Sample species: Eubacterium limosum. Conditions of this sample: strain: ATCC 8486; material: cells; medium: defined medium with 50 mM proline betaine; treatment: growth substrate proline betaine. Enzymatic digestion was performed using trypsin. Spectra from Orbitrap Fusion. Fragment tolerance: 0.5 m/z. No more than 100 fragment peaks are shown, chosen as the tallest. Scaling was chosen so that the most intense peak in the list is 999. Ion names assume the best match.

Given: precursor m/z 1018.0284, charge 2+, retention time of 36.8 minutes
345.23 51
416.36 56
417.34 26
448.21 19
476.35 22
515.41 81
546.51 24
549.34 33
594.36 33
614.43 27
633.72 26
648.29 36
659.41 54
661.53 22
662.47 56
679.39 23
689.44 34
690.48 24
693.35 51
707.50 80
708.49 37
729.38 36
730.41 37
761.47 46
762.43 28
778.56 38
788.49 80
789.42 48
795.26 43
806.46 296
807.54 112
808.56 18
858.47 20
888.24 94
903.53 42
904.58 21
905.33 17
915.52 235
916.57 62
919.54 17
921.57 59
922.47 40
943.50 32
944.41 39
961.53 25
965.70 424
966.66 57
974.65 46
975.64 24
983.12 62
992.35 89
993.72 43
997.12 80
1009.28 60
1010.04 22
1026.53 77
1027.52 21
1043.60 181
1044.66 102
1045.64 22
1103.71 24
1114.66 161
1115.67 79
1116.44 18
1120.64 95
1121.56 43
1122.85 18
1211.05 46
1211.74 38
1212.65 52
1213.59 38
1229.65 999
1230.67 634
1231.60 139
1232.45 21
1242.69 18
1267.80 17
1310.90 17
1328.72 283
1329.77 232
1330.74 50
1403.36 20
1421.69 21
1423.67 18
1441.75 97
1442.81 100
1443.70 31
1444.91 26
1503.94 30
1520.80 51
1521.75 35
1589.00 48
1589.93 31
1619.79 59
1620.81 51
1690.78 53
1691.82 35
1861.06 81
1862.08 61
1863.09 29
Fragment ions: 1229.65 y12; 1230.67 y12 isotope; 806.46 b7; 1328.72 y13; 915.52 y9; 1329.77 y13 isotope; 1043.60 y10; 1114.66 y11; 807.54 b7 isotope; 1044.66 y10 isotope; 1442.81 y14 isotope; 1441.75 y14; 1120.64 b10; 888.24 y17++; 1861.06 b18; 515.41 y5; 788.49 b7-H2O; 707.50 b6; 1115.67 y11 isotope; 1026.53 y10-NH3; 916.57 y9 isotope; 1862.08 b18 isotope; 1619.79 b15; 921.57 b8; 416.36 y4; 1690.78 b16; 1212.65 y12-NH3; 1620.81 b15 isotope; 345.23 y3; 1520.80 b14; 1589.00 y15; 974.65 b9-H2O; 1121.56 b10 isotope; 903.53 b8-H2O; 922.47 b8 isotope; 778.56 a7; 1211.74 y12-H2O; 1213.59 y12-NH3 isotope; 708.49 b6 isotope; 729.38 y7; 1691.82 b16 isotope; 1521.75 b14 isotope; 689.44 b6-H2O; 594.36 b5; 1589.93 y15 isotope; 614.43 y6; 961.53 y18++; 679.39 a6; 1421.69 b13; 1027.52 y10-NH3 isotope; 858.47 y8
Candidate: LFGEFLVN[+0.9840]AQGEDVVAGIR
Assignment confidence: 0.99
Formula: C92H143N23O29
Error: +0.0 ppm
Intensity explained: 71%
Backbone bonds with an ion: 16 of 18
Stretches of unproven order: G3-E4, G17-I18